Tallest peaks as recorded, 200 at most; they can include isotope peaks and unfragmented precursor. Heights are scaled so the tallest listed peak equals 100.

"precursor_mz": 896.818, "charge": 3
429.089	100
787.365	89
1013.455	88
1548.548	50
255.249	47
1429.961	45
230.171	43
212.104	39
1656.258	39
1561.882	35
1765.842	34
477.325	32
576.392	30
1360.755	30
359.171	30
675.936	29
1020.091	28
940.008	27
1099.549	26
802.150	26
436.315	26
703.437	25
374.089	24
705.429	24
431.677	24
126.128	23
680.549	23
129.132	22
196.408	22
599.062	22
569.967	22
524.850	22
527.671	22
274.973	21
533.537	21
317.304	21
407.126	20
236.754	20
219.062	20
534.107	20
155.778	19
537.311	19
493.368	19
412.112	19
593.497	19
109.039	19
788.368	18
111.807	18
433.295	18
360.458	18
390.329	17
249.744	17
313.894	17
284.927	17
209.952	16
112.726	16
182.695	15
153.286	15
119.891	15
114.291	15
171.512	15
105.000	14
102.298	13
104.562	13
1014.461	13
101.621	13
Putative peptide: [TMT6plex]-SPEDEPEIVSTPNFVIEVTK[TMT6plex] (very likely)
Modified residues: a TMT 6/10/11-plex tag on the N-terminus and a TMT 6/10/11-plex tag on K20
Bond coverage: 5 of 19
Precursor neutral mass: 2687.432 Da
Ions assigned: 477.325 (y2 +TK[TMT6plex]), 576.392 (y3 +V), 705.429 (y4 +E), 787.365 (b5), 1013.455 (b7 +PE), 230.171 (whole tag), 126.128 (reporter), 129.132 (reporter), 788.368 (b5 iso1), 1014.461 (b7 iso1)

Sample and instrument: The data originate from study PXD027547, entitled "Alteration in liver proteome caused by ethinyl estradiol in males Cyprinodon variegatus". The sample under study is from Cyprinodon variegatus. Experimental condition: run type: fraction series; material: liver; sex: male; TMT mix: 5 ethinyl estradiol 100 ng/L pools and 5 solvent control (DMSO) pools; time: 7 days exposure. The protease here was trypsin. Acquisition instrument: LTQ Orbitrap Elite.